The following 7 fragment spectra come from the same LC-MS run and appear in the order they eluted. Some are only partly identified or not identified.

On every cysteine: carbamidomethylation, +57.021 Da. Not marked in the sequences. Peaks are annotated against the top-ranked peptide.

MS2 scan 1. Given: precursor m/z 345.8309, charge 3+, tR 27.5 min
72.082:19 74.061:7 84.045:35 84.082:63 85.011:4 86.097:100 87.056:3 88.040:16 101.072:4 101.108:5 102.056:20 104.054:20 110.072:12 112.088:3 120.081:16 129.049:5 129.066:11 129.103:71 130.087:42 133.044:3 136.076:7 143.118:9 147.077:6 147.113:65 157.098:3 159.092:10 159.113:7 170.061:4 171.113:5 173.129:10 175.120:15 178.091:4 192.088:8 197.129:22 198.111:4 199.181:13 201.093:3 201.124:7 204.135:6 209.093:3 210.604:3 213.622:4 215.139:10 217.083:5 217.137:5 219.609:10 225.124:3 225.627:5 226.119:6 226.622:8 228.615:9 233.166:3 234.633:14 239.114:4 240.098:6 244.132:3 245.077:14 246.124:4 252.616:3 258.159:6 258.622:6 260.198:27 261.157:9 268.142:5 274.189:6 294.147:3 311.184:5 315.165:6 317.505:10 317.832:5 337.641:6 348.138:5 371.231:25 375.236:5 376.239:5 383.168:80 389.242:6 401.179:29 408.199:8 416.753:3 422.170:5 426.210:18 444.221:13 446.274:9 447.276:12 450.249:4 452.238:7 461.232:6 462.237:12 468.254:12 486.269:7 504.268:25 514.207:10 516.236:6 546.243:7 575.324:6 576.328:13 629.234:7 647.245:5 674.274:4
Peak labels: y1^2+ (74.061) | imm(E-18) (84.045) | imm(K-17) (84.082) | imm(L/I) (86.097) | imm(D) (88.040) | imm(K) (101.108) | a1 (102.056) | imm(M) (104.054) | imm(R-17) (112.088) | y1-18 (129.103) | y1-17 (130.087) | y1 (147.113) | b3-18^2+ (192.088) | b3^2+ (201.093) | a2 (258.159) | y2 (260.198) | b2-18 (268.142) | y3-18 (371.231) | b3-18 (383.168) | y3 (389.242) | b3 (401.179) | y4 (504.268) | b4-18 (514.207) | b5-18 (629.234) | b5 (647.245)
Plausible peptides:
  ERDMDELK | almost certain, 99%
PTMs: none; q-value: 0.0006; Protein match: Sodium/potassium-transporting ATPase subunit alpha-1 (Atp1a1, Q8VDN2); Protein positions: 29-36

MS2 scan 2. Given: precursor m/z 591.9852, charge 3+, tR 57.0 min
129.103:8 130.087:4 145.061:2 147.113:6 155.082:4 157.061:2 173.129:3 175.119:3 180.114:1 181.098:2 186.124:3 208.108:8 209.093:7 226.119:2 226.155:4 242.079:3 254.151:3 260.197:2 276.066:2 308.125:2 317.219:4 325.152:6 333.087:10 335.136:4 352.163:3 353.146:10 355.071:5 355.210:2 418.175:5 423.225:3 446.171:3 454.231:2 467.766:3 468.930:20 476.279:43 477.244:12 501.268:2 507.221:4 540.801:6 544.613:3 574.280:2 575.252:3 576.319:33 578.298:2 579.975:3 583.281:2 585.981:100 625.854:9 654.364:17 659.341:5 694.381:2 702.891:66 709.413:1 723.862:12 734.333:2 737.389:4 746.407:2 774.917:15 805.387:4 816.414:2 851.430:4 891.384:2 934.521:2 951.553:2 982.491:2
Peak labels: GS internal (145.061) | PG internal (155.082) | y1 (175.119) | b2-18 (208.108) | b2-17 (209.093) | b2 (226.119) | PGV internal (254.151) | b4-18 (352.163) | b4-17 (353.146) | y7-17^2+ (355.210) | PGVAE internal (454.231) | y10-17^2+ (467.766) | y10^2+ (476.279) | b6-17 (507.221) | y11^2+ (540.801) | y12^2+ (576.319) | precursor-18^3+ (585.981) | y13^2+ (625.854) | y14^2+ (654.364) | y15-17^2+ (694.381) | y15^2+ (702.891) | y7-17 (709.413) | y16^2+ (746.407) | y17^2+ (774.917) | b9-18 (805.387) | y10-17 (934.521) | y10 (951.553)
Plausible peptides:
  QPGSPGVAEPGAPVRAAGR | almost certain, 99%
PTMs: none; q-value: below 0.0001; Protein match: Solute carrier family 35 (UDP-N-acetylglucosamine (UDP-GlcNAc) transporter), member 3 (Slc35a3, E9Q3V2); Protein positions: 112-130

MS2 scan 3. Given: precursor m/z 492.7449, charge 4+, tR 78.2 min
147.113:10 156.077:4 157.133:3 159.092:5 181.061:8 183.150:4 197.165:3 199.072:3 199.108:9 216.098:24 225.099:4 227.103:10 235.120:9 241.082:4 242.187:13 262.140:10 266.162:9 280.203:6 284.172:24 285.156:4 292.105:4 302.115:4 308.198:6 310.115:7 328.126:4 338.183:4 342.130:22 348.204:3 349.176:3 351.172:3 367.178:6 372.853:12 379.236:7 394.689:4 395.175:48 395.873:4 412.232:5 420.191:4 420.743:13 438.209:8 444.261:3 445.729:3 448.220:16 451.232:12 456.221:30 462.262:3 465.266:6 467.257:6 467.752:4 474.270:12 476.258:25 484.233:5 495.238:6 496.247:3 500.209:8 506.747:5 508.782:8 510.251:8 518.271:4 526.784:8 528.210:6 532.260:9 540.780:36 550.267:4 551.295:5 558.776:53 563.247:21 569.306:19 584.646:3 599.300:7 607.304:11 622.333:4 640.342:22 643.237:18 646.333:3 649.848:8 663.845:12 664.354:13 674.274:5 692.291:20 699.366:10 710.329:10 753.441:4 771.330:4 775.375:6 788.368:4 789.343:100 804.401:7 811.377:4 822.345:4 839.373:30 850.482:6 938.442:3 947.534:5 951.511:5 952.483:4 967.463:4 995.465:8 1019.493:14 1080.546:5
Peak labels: y1 (147.113) | imm(W) (159.092) | y3-17^2+ (216.098) | b2 (242.187) | y2 (262.140) | PED internal (342.130) | PHL internal (348.204) | y6^2+ (395.175) | b7^2+ (412.232) | y3 (448.220) | b8-18^2+ (467.257) | b8^2+ (476.258) | PHLM(+15.99) internal (495.238) | PEDW internal (528.210) | b9^2+ (540.780) | y4 (563.247) | PEDWD internal (643.237) | y5-18 (674.274) | y5 (692.291) | PHLM(+15.99)SQ internal (710.329) | y6-18 (771.330) | y6 (789.343) | b8 (951.511) | b9 (1080.546)
Plausible peptides:
  IKPHLM(+15.99)SQEVPEDWDK | almost certain, 99%
PTMs: oxidation on M6; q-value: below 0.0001; Protein match: Protein disulfide-isomerase (P4hb, P09103); Protein positions: 353-368
Another precursor seems to contribute: SQLSHLSHEPPLAIGDHK, 4+, precursor 492.26. Ions: y2 (284.172) | y4 (456.221) | y5 (569.306) | y6 (640.342) | y8 (850.482) | y9 (947.534) | b9 (1019.493)

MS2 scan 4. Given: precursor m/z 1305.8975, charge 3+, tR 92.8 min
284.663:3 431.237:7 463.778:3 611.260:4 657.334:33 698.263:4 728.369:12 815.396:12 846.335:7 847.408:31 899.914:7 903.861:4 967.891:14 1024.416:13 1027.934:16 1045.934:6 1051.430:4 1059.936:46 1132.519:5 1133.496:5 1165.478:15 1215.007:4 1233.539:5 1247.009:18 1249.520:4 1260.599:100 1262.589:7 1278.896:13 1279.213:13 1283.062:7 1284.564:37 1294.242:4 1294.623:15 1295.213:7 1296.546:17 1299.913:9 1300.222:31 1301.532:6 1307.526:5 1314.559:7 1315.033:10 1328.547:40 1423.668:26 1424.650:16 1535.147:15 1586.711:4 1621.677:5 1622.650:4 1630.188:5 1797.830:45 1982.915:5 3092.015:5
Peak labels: y3 (431.237) | y5 (657.334) | y6 (728.369) | y7 (815.396) | b14^2+ (846.335) | b7 (847.408) | b18^2+ (1024.416) | b19-17^2+ (1051.430) | b19^2+ (1059.936) | b10 (1132.519) | b21^2+ (1165.478) | b22^2+ (1247.009) | y11 (1260.599) | precursor-64^3+ (1284.564) | precursor-18^3+ (1299.913) | precursor-17^3+ (1300.222) | b23^2+ (1328.547) | y12 (1423.668) | y27^2+ (1535.147) | y13 (1586.711) | b29-17^2+ (1621.677) | b29^2+ (1630.188) | y15 (1797.830) | y18 (1982.915)
Plausible peptides:
  VANYQRDGPMCM(+15.99)HDNQGGAPNYYPNSFSAPEQQR | more likely than not, 80%
  VANYQRDGPM(+15.99)CMHDNQGGAPNYYPNSFSAPEQQR | less likely, 5%
Localization is not certain.
Protein match: Catalase (Cat, P24270); Protein positions: 383-416

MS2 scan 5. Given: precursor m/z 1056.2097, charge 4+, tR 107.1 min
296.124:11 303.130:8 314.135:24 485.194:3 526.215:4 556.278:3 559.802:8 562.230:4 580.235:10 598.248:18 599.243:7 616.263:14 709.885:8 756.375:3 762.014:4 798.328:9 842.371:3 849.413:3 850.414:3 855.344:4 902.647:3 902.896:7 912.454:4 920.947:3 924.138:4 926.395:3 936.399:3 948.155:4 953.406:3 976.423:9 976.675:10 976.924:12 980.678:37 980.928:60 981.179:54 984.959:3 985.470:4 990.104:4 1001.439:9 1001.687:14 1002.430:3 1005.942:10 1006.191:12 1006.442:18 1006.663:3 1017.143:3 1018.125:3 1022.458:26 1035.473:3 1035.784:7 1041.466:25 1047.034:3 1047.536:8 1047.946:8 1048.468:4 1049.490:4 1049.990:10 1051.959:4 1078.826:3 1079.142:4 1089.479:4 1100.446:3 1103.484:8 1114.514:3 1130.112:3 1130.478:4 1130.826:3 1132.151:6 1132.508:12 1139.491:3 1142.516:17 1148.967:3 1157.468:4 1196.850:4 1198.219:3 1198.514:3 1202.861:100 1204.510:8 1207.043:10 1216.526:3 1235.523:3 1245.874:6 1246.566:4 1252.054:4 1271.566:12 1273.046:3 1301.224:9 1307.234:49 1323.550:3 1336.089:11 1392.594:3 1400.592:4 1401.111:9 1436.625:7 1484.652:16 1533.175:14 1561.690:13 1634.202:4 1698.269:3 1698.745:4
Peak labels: PSE-18 internal (296.124) | b3 (303.130) | PSE internal (314.135) | PSEPD internal (526.215) | y10^2+ (556.278) | b6-18 (598.248) | b6 (616.263) | y6 (756.375) | y21^3+ (762.014) | y15^2+ (849.413) | y8 (912.454) | y37^4+ (980.678) | y37^4+ isotope (980.928) | y37^4+ 2nd isotope (981.179) | y18^2+ (984.959) | y27^3+ (990.104) | y38^4+ (1005.942) | y38^4+ isotope (1006.191) | y38^4+ 2nd isotope (1006.442) | y28^3+ (1022.458) | y29^3+ (1041.466) | y19^2+ (1049.490) | precursor-17^4+ (1051.959) | b11 (1100.446) | y32^3+ (1132.151) | y21^2+ (1142.516) | b12 (1157.468) | y22-17^2+ (1198.514) | y34^3+ (1202.861) | y22^2+ (1207.043) | y35^3+ (1245.874) | y23^2+ (1271.566) | y37^3+ (1307.234) | y24^2+ (1336.089) | y25^2+ (1400.592) | y27^2+ (1484.652) | y28^2+ (1533.175) | y29^2+ (1561.690)
Plausible peptides:
  NSTPSEPDSGQGPPAEEEEGEEEAAKEEAEAQGVRDHESL | highly likely, 90%
PTMs: none; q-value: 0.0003; Protein match: Hepatoma-derived growth factor (Hdgf, P51859); Protein positions: 198-237

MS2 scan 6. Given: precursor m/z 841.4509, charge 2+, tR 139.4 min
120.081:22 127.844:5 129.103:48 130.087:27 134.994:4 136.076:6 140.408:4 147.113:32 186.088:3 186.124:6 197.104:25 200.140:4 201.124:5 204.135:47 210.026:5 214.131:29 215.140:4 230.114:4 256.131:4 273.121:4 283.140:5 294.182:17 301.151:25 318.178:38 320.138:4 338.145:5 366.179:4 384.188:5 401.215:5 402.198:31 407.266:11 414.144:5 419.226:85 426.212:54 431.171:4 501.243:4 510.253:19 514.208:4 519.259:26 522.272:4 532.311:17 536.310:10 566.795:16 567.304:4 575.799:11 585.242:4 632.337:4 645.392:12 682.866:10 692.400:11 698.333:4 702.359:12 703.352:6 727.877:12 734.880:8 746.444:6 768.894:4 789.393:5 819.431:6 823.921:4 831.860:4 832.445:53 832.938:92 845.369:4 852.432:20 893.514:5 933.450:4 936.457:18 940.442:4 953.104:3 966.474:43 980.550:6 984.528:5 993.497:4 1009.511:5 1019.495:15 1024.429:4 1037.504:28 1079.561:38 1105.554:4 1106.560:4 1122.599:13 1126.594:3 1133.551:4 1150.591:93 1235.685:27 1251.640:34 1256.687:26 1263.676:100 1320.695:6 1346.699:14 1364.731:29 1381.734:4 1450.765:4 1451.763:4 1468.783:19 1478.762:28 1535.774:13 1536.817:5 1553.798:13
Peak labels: imm(F) (120.081) | y1-18 (129.103) | y1-17 (130.087) | imm(Y) (136.076) | y1 (147.113) | y2-18 (186.124) | b2-17 (197.104) | y2 (204.135) | b2 (214.131) | TL internal (215.140) | TNG internal (273.121) | y3-17 (301.151) | y3 (318.178) | y4-18 (401.215) | y4-17 (402.198) | y4 (419.226) | b4 (426.212) | b9-18^2+ (510.253) | b9^2+ (519.259) | b5-17 (522.272) | y5 (532.311) | b10-18^2+ (566.795) | b10^2+ (575.799) | b11^2+ (632.337) | y6 (645.392) | b12^2+ (682.866) | b6 (702.359) | y13^2+ (734.880) | y7 (746.444) | b7 (789.393) | precursor-18^2+ (832.445) | precursor-17^2+ (832.938) | y8 (893.514) | b8 (936.457) | y9 (980.550) | a9 (1009.511) | b9-18 (1019.495) | b9 (1037.504) | a10 (1122.599) | y10-17 (1126.594) | b10-17 (1133.551) | b10 (1150.591) | a11 (1235.685) | y11 (1256.687) | b11 (1263.676) | b12-18 (1346.699) | b12 (1364.731) | y13-18 (1450.765) | y13-17 (1451.763) | y13 (1468.783) | b13 (1478.762) | b14 (1535.774)
Plausible peptides:
  GRPDLYSFTLITNGK | almost certain, 99%
PTMs: none; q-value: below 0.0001

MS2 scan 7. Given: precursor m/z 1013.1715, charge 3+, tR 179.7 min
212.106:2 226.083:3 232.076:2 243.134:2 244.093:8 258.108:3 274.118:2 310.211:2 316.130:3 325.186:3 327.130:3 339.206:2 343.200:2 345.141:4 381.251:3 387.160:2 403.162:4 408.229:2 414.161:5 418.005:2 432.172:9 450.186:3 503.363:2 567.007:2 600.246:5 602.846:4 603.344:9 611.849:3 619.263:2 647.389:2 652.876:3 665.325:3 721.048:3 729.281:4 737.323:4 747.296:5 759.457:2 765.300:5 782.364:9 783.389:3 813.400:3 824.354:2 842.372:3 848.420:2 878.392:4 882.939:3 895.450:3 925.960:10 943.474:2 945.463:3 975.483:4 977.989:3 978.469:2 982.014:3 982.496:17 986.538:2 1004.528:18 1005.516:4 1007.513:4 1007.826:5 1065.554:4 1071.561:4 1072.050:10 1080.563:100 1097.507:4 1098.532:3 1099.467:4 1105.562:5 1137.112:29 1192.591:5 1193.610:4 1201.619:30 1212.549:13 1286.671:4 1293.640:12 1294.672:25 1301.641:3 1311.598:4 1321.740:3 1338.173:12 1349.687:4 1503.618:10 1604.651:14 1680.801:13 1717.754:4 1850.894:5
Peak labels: EL internal (243.134) | b3-18 (244.093) | QE internal (258.108) | SW internal (274.118) | PLV internal (310.211) | WE internal (316.130) | b4-18 (345.141) | PLVA internal (381.251) | SWE internal (403.162) | y3 (408.229) | b5-18 (432.172) | b5 (450.186) | y5 (665.325) | b7-18 (747.296) | b7 (765.300) | b8 (878.392) | y16^2+ (925.960) | y17^2+ (975.483) | y8 (1004.528) | precursor-17^3+ (1007.513) | y19-18^2+ (1071.561) | y19-17^2+ (1072.050) | y19^2+ (1080.563) | y9 (1105.562) | y20^2+ (1137.112) | y10 (1192.591) | y21^2+ (1201.619) | y11 (1293.640) | y22^2+ (1294.672) | y23^2+ (1338.173) | y14 (1680.801) | y16 (1850.894)
Plausible peptides:
  SSSTSWELPLVAVCQVTSTPNKQENFK | almost certain, 99%
PTMs: only the fixed ones; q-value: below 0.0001; Protein match: Deaminated glutathione amidase (Nit1, Q8VDK1); Protein positions: 35-61

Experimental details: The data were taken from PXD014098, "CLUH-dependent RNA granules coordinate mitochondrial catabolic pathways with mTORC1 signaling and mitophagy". Organism: Mus musculus. Experimental condition: material: primary hepatocytes; genotype: liver-specific Cluh knockout. Proteins were subjected to digestion with trypsin. Acquisition: HCD on Q Exactive.